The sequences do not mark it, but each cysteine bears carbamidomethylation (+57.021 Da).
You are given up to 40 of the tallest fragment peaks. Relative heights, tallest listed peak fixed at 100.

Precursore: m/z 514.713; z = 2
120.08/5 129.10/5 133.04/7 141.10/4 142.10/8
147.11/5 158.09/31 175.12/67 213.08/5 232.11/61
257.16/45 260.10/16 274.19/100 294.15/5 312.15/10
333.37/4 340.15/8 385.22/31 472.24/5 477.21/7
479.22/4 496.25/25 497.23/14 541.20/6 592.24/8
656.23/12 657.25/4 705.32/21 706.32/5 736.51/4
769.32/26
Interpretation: CVIDSCM[+15.9949]K
Estimated confidence: very strong, 99%
PTMs: oxidation on M7
Chemical formula: C39H69N11O15S3
Theoretical neutral mass: 1027.4137 Da
Stretches of unproven order: C1-V2, S5-C6
Peaks accounted for: y1-H2O = 129.10, a1 = 133.04, y1 = 147.11, a2 = 232.11, b2 = 260.10, y2 = 294.15, y4-CH4SO = 477.21, y4 = 541.20, y5-CH4SO = 592.24, y5 = 656.23, y6-CH4SO = 705.32, y6 = 769.32

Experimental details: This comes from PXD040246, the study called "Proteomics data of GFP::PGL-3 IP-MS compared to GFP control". Sample source (organism): Caenorhabditis elegans. Sample details: material: embryos; treatment: heat stress (26 °C); extract: GFP-Trap immunoprecipitation. The protease here was trypsin. Mass spectrometer: Orbitrap Exploris 480. Fragmentation method: HCD.